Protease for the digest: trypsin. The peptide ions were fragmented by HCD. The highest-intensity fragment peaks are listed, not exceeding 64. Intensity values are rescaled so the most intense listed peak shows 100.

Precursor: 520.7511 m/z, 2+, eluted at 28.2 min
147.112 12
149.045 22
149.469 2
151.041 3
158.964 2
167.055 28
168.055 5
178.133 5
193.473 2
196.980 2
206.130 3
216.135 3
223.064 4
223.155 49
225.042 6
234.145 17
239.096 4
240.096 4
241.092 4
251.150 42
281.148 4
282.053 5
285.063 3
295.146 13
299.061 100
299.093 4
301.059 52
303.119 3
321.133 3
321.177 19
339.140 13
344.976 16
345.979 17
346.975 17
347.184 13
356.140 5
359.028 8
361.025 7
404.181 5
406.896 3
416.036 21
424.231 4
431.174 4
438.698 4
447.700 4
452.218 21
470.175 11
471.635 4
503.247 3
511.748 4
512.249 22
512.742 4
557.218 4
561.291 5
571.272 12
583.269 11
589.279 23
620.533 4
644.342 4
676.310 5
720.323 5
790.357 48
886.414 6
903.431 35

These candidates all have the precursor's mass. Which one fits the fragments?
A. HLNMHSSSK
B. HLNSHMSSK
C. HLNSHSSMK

Candidate B, HLNSHMSSK.

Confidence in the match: high, 99%
Assigned peaks: y1 +K (147.112) | y2 +S (234.145) | y3 +S (321.177) | y6 +SHM (676.310) | y7 +N (790.357) | y8 +L (903.431) | b2 +HL (251.150) | b4 +NS (452.218) | b5 +H (589.279) | b5(2+) (295.146) | b6 +M (720.323) | b7(2+) +S (404.181) | b8(2+) +S (447.700) | y2-18 (216.135) | y8-17 (886.414) | b3-18 (347.184) | b5-18 (571.272) | b8-18(2+) (438.698) | a2 (223.155) | a4 (424.231) | a5 (561.291) | prec-18(2+) (511.748) | internal-NSH-18 (321.133) | internal-NSH (339.140) | internal-SHM (356.140)